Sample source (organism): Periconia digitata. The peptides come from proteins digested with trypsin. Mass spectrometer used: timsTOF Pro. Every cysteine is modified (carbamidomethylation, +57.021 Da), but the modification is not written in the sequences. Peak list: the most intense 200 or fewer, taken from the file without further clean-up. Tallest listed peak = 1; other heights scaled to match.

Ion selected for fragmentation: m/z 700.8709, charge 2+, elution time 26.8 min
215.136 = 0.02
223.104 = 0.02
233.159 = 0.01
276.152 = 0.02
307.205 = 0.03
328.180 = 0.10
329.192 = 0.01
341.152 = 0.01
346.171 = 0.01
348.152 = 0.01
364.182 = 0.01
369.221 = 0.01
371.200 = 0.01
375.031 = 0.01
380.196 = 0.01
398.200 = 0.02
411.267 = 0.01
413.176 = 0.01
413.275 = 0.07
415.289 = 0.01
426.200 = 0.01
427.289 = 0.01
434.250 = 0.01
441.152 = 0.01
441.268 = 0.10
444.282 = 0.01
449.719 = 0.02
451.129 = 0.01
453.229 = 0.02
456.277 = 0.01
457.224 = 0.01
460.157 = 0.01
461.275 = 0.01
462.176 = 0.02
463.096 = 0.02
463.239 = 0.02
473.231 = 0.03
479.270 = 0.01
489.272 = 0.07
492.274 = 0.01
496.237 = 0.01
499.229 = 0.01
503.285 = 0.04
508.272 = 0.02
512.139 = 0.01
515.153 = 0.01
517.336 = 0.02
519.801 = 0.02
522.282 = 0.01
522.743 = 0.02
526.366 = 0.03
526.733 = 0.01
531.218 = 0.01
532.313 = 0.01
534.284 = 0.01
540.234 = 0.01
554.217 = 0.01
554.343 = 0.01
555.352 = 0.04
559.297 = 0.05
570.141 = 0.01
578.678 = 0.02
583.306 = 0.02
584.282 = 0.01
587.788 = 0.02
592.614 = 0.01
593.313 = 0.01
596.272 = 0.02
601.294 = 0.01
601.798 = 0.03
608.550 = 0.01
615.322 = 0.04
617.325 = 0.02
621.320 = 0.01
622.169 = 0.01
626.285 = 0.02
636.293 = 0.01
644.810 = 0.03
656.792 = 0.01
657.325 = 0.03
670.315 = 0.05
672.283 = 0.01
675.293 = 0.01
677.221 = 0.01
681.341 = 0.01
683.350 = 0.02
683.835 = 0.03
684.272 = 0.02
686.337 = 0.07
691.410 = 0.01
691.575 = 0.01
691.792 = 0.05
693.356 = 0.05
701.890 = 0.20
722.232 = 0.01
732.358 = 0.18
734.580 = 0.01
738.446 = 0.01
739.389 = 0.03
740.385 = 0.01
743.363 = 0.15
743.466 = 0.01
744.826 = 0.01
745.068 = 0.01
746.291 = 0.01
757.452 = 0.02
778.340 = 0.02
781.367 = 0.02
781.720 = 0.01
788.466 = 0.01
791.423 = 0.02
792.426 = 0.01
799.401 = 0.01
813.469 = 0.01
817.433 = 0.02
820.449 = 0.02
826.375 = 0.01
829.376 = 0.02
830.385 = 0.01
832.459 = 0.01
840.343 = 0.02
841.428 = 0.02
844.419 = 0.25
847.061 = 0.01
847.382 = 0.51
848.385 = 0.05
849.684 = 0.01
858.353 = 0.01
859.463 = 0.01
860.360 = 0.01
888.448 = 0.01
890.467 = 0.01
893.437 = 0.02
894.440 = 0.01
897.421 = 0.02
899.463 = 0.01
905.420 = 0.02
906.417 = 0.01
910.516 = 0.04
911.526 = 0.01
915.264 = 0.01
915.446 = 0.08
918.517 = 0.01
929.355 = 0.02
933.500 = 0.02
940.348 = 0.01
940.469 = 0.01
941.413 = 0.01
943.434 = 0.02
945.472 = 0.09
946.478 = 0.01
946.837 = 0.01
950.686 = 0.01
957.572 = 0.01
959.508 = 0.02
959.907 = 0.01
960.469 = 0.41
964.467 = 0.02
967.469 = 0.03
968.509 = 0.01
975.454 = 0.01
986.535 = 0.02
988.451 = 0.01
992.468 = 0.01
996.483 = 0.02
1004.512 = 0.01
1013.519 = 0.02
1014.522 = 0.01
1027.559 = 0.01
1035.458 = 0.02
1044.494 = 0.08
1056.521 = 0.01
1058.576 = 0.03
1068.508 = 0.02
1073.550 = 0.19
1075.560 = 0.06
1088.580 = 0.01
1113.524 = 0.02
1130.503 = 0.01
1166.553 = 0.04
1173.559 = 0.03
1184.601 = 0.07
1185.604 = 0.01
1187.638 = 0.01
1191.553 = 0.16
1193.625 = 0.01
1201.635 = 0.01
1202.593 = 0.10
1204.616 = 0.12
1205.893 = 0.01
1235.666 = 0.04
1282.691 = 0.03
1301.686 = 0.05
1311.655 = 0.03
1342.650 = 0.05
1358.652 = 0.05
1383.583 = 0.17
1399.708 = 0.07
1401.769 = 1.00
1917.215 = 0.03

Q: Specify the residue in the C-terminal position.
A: Arginine (R).

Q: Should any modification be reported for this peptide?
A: No reportable modification.

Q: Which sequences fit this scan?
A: VVELIDDNNTIR (prob. 0.99)

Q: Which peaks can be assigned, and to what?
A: 328.18 b3 | 413.28 a4 | 441.27 b4 | 457.22 internal-LIDD | 503.29 y4 | 554.34 b5 | 601.80 y10^2+ | 617.33 y5 | 732.36 y6 | 829.38 y7-18 | 830.39 y7-18 13C | 847.38 y7 | 848.39 y7 13C | 943.43 y8-17 | 960.47 y8 | 1056.52 y9-17 | 1073.55 y9 | 1113.52 b10 | 1202.59 y10
Likely interfering peptide: YSLKPVVPELEK (2+, m/z 701.40): 276.15 y2 | 364.18 b3 | 492.27 b4 | 813.47 y7 | 910.52 y8